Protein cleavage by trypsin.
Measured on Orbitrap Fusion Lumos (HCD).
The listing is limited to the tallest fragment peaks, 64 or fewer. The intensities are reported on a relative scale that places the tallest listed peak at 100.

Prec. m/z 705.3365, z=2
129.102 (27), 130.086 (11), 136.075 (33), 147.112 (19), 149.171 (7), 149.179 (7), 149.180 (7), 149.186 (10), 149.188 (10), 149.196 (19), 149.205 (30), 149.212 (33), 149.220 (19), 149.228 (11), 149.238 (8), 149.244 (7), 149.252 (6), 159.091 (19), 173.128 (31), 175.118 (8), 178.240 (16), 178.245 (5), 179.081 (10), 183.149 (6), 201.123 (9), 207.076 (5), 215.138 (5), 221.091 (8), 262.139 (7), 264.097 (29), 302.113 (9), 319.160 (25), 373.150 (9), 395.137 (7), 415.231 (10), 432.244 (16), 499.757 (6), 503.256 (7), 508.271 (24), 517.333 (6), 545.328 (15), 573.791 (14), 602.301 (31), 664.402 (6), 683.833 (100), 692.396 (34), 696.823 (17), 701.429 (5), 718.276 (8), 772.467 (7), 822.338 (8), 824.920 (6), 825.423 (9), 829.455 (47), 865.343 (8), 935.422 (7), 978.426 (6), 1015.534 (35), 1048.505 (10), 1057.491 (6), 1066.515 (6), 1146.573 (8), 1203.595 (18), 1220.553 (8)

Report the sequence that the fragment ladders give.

The precursor m/z of 705.3365 at charge 2+ translates to a neutral mass of 1408.658 Da.

y series, C-terminal end first, starting from the mass of water plus a proton (19.018):
y1 147.112: +128.094 = K
y2 262.139: +115.027 = D
y3 319.160: +57.021 = G
y4 432.244: +113.084 = L/I
y5 545.328: +113.084 = L/I
y6 692.396: +147.068 = F
y7 829.455: +137.059 = H
y8 1015.534: +186.079 = W
y9 1146.573: +131.039 = M
y10 1203.595: +57.022 = G
End of the y ladder to MH+: 206.07 = Y with the terminal +43.01

The b ions, taken from the N-terminus, build up from a proton (1.007):
b1 207.076: +206.069 = Y with the terminal +43.01
b2 264.097: +57.021 = G
b3 395.137: +131.040 = M
b5 718.276: +323.139 = possibly H + W
b6 865.343: +147.067 = F
b7 978.426: +113.083 = L/I

It matches [Carbamyl]-YGMWHFLLGDK, which is 1408.660 Da by calculation. The steps do not tell L from I, so the letters chosen there are not shown by the ladders.

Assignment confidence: fairly confident
Peak assignments: 829.455 = y7 | 1015.534 = y8 | 692.396 = y6 | 136.075 = immonium Y | 602.301 = y10²⁺ | 264.097 = b2 | 129.102 = y1-H2O | 319.160 = y3 | 508.271 = y8²⁺ | 147.112 = y1 | 159.091 = immonium W | 1203.595 = y10 | 696.823 = parent-NH3²⁺ | 432.244 = y4 | 545.328 = y5 | 573.791 = y9²⁺ | 130.086 = y1-NH3 | 179.081 = a1 | 415.231 = y7²⁺ | 1146.573 = y9 | 865.343 = b6 | 718.276 = b5 | 395.137 = b3 | 262.139 = y2 | 978.426 = b7 | 499.757 = y8-NH3²⁺ | 207.076 = b1